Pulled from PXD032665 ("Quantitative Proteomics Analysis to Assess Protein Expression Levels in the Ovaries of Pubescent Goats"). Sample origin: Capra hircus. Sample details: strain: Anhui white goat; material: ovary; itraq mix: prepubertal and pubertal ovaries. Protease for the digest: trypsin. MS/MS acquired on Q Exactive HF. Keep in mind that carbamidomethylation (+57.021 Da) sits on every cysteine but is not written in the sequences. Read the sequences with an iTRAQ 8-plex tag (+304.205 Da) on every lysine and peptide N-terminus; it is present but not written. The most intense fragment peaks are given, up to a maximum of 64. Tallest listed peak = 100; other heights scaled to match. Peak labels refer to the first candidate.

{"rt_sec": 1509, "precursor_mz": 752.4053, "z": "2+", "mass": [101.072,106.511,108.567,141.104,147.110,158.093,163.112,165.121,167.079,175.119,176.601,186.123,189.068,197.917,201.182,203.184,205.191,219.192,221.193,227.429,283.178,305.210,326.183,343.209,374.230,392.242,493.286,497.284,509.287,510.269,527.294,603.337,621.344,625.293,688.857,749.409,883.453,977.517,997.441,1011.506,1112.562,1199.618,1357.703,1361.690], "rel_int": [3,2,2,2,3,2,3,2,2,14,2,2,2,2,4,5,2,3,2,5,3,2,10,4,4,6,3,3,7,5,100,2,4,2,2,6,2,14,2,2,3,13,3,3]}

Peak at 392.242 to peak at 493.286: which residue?
A difference of 101.044 is observed; it matches threonine (T), residue mass 101.048.

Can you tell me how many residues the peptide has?
11 residues long.

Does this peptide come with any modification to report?
Nope.

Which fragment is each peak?
527.294: y5; 977.517: b6; 175.119: y1; 326.183: y3-NH3; 509.287: y5-H2O; 392.242: b1; 749.409: b4; 510.269: y5-NH3; 343.209: y3; 621.344: b3; 1112.562: y10; 101.072: Imm-Q; 493.286: b2; 1011.506: y9; 603.337: b3-H2O; 158.093: y1-NH3; 305.210: cleaved tag; 625.293: y6-NH3; 883.453: y8

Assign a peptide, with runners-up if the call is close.
* STQQLDPSPAR | 99%

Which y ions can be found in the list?
y1, y3, y5, y8, y9 and y10.

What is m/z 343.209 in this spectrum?
The signal at m/z 343.209 is annotated y3: the last 3 residues (PAR), charge 1+.

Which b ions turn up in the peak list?
b1, b2, b3, b4 and b6.

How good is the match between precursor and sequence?
The mass error is -2.3 ppm, as the calculated m/z is 752.4071.